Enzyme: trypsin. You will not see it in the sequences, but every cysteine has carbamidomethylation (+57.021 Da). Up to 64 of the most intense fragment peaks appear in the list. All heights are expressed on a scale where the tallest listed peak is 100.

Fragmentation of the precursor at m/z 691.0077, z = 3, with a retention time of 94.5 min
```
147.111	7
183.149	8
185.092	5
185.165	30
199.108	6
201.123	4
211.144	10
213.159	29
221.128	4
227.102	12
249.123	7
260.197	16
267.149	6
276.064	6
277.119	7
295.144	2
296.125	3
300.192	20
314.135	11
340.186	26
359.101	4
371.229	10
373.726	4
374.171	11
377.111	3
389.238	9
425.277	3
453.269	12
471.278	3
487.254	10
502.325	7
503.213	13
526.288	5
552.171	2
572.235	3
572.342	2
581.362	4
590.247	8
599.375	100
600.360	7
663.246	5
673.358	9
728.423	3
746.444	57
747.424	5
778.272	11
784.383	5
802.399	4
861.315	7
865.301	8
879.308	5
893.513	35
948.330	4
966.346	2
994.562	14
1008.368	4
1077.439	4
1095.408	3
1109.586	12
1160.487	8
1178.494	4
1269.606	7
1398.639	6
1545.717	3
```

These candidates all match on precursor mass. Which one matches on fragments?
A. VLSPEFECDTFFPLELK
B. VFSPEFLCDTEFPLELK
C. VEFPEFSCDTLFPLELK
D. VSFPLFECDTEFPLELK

It's A: VLSPEFECDTFFPLELK.

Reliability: 99%
Identified fragments:
147.111  y1
260.197  y2
389.238  y3
502.325  y4
599.375  y5
746.444  y6
373.726  y6²⁺
893.513  y7
994.562  y8
1109.586  y9
1269.606  y10
1545.717  y12
213.159  b2
300.192  b3
526.288  b5
673.358  b6
802.399  b7
1178.494  b10
371.229  y3-H2O
581.362  y5-H2O
784.383  b7-H2O
1160.487  b10-H2O
185.165  a2
183.149  int PL-CO
185.092  int SP
199.108  int PE-CO
201.123  int LS
211.144  int PL
221.128  int TF-CO
227.102  int PE
249.123  int TF
267.149  int FF-CO
276.064  int CD
277.119  int EF
295.144  int FF
296.125  int SPE-H2O
314.135  int SPE
340.186  int PLE
359.101  int CDT-H2O
374.171  int PEF
377.111  int CDT
453.269  int PLEL
487.254  int FPLE
503.213  int PEFE
552.171  int FECD
663.246  int PEFEC
778.272  int PEFECD